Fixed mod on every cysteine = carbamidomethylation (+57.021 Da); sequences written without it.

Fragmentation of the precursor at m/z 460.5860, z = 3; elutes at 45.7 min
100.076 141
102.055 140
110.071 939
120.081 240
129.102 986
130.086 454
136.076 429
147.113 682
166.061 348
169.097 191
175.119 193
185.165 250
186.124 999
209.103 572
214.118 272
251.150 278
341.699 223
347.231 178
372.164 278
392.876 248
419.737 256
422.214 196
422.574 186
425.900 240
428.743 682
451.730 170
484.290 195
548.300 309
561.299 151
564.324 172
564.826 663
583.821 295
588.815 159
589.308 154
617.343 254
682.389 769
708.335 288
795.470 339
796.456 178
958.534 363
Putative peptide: NVAHYLPTHSLK, very strong
Molecular formula: C63H98N18O17 | Share of listed intensity explained: 62% | Bonds covered: 9 of 11 | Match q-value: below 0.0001 | Species: Bacteroides intestinalis | Residues the ladder does not order: P7-T8, S10-L11
Peaks accounted for:
m/z 110.07: Imm-H
m/z 129.10: y1-18
m/z 130.09: y1-17
m/z 136.08: Imm-Y
m/z 147.11: y1
m/z 186.12: a2
m/z 209.10: internal AH
m/z 214.12: b2
m/z 341.70: y6^2
m/z 347.23: y3
m/z 372.16: internal AHY
m/z 422.21: b4
m/z 422.57: y11^3
m/z 484.29: y4
m/z 548.30: y9^2
m/z 583.82: y10^2
m/z 682.39: y6
m/z 795.47: y7
m/z 958.53: y8

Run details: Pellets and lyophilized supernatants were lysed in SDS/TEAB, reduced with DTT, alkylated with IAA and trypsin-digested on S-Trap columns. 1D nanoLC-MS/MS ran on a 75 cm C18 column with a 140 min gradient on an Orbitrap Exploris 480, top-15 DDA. Digestion was done with trypsin. The mass spectrometer used was Orbitrap Exploris 480, with HCD as the fragmentation method.